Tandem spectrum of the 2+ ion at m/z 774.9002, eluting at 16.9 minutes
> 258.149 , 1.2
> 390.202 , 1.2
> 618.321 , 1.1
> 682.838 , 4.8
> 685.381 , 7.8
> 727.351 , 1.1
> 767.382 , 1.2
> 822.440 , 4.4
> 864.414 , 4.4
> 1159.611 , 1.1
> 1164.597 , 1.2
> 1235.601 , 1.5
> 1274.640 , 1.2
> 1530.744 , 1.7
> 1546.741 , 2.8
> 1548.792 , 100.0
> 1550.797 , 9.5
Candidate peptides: {"AIEANDIHPVVDQK": "99%"}
Modified residues: none | Calculated monoisotopic mass: 1547.7944 Da | Protein match: Enoyl reductase (ER) domain-containing protein (PDIGIT_LOCUS1885, A0A9W4U467) | Protein positions: 307-320 | Measured neutral mass: 1547.786 Da
Fragment ions:
  1548.792 p
  685.381 y6
  682.838 y12++
  864.414 b8
  822.440 y7
  1164.597 y10
  390.202 y3
  258.149 y2-NH3
  1274.640 b12
  618.321 y11++
  727.351 b7
  1159.611 b11

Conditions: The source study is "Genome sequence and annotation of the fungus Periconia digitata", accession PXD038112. Sampled organism(s): Periconia digitata. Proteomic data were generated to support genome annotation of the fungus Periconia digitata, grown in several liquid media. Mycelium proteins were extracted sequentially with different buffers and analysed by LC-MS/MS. Sample details: strain: Y3 (CNCM I-4278); material: mycelium. Protein digestion was performed with trypsin. Which instrument? timsTOF Pro.